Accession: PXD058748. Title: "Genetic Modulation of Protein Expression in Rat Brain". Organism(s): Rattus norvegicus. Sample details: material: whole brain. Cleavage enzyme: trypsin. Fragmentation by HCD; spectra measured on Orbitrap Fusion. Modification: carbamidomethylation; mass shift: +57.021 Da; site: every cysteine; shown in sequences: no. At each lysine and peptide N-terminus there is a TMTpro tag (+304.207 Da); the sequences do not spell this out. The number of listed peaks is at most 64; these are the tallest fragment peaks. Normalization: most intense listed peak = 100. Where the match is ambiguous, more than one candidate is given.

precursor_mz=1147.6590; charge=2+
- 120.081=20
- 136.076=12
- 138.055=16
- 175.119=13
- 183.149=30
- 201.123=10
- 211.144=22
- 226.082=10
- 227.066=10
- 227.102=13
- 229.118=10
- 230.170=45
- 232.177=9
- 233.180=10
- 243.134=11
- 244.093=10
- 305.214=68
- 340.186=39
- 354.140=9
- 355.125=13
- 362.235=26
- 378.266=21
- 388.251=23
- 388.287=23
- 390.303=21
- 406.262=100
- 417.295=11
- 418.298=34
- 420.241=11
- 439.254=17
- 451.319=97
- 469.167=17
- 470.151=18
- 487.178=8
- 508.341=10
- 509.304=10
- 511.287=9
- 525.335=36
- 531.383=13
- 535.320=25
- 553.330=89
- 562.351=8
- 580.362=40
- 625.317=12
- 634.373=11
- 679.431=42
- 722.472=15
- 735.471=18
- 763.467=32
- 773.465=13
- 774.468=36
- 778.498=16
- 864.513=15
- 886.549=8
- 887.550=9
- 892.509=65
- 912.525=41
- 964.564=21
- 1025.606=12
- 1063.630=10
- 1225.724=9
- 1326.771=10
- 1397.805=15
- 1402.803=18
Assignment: TFPLEPLEVGEVVEK
Estimated probability: 99%
Mods: only the fixed ones; Calculated monoisotopic mass: 2293.3066 Da; Precursor error: -1.4 ppm; Intensity explained: 61%; Bonds covered: 10 of 14; Measured neutral mass: 2293.303 Da; Residues the ladder does not order: P3-L4, P6-E8, G10-E11
What each peak is: 120.081: imm. F, 183.149: internal-PL-CO, 201.123: internal-EV-CO, 211.144: internal-PL, 227.102: internal-EP, 229.118: internal-EV, 243.134: internal-LE, 305.214: intact tag, 340.186: internal-PLE, 378.266: a1, 406.262: b1, 439.254: internal-PLEV, 451.319: y1, 525.335: a2, 535.320: b2-H2O, 553.330: b2, 562.351: y2-H2O, 580.362: y2, 625.317: internal-PLEVGE, 679.431: y3, 735.471: a4, 763.467: b4, 778.498: y4, 864.513: a5, 892.509: b5, 964.564: y6, 1063.630: y7, 1402.803: y10